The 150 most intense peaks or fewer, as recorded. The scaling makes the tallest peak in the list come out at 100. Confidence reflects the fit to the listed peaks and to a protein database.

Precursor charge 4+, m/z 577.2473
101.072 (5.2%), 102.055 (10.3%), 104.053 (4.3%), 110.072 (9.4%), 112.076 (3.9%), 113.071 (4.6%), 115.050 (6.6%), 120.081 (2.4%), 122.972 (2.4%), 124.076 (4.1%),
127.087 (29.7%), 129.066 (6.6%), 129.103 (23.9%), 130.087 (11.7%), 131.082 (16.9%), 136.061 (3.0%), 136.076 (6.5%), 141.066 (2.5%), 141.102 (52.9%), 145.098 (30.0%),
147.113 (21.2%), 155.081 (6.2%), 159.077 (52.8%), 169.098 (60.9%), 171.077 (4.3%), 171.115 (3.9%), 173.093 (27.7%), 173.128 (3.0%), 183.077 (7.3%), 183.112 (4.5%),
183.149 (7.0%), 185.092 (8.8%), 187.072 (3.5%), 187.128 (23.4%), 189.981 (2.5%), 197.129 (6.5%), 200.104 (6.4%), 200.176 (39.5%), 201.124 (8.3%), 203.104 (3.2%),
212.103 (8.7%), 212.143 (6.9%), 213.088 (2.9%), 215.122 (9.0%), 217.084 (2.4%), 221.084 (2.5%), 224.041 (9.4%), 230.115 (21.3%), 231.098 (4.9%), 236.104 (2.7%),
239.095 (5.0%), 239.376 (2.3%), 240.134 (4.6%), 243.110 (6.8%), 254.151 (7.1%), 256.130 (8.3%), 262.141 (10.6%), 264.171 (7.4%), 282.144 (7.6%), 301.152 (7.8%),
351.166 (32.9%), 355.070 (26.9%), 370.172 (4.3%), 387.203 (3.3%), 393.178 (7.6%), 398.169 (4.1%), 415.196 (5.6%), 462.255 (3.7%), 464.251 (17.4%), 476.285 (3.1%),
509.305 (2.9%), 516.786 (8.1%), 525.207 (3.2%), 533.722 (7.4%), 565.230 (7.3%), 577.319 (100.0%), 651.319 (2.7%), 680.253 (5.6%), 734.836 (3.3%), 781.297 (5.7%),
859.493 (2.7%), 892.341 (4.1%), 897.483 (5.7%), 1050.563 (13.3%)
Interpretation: TGAGMM[+15.9949]DC[+71.0371]KKALTETDGDMDK as its M+1 isotope [toss-up, 50%]; or TGAGM[+15.9949]MDC[+71.0371]KKALTETDGDMDK as its M+1 isotope [toss-up, 40%]
Protein's organism: Bacillus subtilis; Precursor neutral mass: 2304.960 Da (M+1 peak)
Peaks accounted for, assuming the first:
102.055  imm(E)
104.053  imm(M)
129.103  y1-H2O
130.087  y1-NH3
131.082  a2
141.066  b2-H2O
147.113  y1
159.077  b2
212.103  b3-H2O
230.115  b3
262.141  y2
393.178  y3
565.230  y5
680.253  y6
781.297  y7
892.341  y8-H2O

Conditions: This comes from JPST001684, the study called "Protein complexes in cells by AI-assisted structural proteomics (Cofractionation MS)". Sample species: Bacillus subtilis subsp. subtilis str. 168. Peptides were produced with trypsin as the protease. Analysis was carried out on Q Exactive.